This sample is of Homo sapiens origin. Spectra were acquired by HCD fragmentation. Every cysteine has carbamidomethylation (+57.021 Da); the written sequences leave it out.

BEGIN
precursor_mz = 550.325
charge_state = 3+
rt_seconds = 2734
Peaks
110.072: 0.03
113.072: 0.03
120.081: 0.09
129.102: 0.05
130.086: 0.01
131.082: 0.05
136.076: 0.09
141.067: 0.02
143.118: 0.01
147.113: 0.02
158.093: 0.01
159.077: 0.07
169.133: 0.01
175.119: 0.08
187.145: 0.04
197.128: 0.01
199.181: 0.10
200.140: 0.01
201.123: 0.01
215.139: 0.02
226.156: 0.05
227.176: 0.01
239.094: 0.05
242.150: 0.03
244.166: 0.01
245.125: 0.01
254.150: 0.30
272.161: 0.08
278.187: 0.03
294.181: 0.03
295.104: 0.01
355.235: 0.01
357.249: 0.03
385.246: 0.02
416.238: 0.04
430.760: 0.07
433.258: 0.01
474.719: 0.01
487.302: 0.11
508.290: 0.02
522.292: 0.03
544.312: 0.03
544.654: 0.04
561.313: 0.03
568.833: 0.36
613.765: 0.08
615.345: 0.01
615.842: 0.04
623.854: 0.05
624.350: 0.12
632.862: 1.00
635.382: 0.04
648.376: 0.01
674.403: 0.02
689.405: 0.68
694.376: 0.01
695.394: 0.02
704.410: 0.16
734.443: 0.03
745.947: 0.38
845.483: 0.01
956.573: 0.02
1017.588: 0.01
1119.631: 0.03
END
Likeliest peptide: GTLIQYIRPVFVSR (99%)
Elemental formula: C77H125N21O19 | Calculated mass: 1647.9461 Da | Intensity explained: 84% | Protein: Lysophosphatidylcholine acyltransferase 1 (LPCAT1, Q8NF37) | Protein positions: 164-177 | Measured neutral mass: 1647.953 Da | Residues whose order the peaks leave open: G1-T2, P9-V10, F11-S13
Ions assigned:
mz,ion
120.08,F immonium
131.08,a2
136.08,Y immonium
141.07,b2-H2O
158.09,y1-NH3
159.08,b2
169.13,int(PV-CO)
175.12,y1
187.15,int(TL-CO)
197.13,int(PV)
199.18,int(LI-CO)
215.14,int(TL)
227.18,int(LI)
242.15,int(IQ)
244.17,a3
245.13,y2-NH3
254.15,b3-H2O
272.16,b3
355.24,int(LIQ)
357.25,a4
385.25,b4
430.76,y7++
433.26,int(YIR)
487.30,y8++
508.29,y4
561.31,int(QYIR)
568.83,y9++
623.85,y10-H2O++
624.35,y10-NH3++
632.86,y10++
689.41,y11++
704.41,y6
745.95,y12++
956.57,y8-NH3
1119.63,y9-NH3